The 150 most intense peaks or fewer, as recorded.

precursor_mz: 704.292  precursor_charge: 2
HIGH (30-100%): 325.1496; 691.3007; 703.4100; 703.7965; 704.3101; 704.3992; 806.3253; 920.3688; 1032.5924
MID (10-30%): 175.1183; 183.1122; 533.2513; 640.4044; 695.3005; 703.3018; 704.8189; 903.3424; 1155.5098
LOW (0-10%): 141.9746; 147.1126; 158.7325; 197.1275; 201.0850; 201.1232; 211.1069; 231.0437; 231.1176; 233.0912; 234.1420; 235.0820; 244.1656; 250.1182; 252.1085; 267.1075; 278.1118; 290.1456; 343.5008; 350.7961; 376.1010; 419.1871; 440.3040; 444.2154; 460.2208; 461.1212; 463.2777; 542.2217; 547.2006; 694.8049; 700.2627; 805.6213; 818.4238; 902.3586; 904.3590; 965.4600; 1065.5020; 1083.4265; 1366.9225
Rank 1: (pyro)-QVNYNDGSQEDR
Confidence in the match: very strong
Mods: cyclisation to pyroglutamate on the N-terminus | Bond coverage: 8 of 11 | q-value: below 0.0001 | Protein match: Chromodomain-helicase-DNA-binding protein 4 (CHD4, Q14839) | Location: 1342-1353 | Species: Homo sapiens | Order not shown by the fragments: Q1-V2, G7-Q9
Peak identities:
y1 +R 175.1183
y2 +D 290.1456
y3 +E 419.1871
y6 +GSQ 691.3007
y7 +D 806.3253
y8 +N 920.3688
y9 +Y 1083.4265
y9++ 542.2217
b2 +(pyro)-QV 211.1069
b3 +N 325.1496
y8-H2O 902.3586
y8-NH3 903.3424
a2 183.1122
NY-CO internal 250.1182
NY internal 278.1118

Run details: The biological material was derived from Homo sapiens. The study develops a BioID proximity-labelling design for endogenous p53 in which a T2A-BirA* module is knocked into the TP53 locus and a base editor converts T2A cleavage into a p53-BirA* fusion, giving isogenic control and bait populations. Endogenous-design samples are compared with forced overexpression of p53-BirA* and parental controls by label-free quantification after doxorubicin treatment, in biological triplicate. The sample: strain: HCT116; material: cells; treatment: doxorubicin and biotin; dose: doxorubicin 1 µM; biotin 50 µM; time: 24 h; medium: McCoy's 5A with dialyzed FBS; extract: streptavidin enrichment of biotinylated proteins. The protein sample was treated with trypsin for digestion. Mass spectrometer used: Q Exactive. These are deconvoluted peaks, so an ion of higher charge, the precursor included, can appear at its 1+ m/z.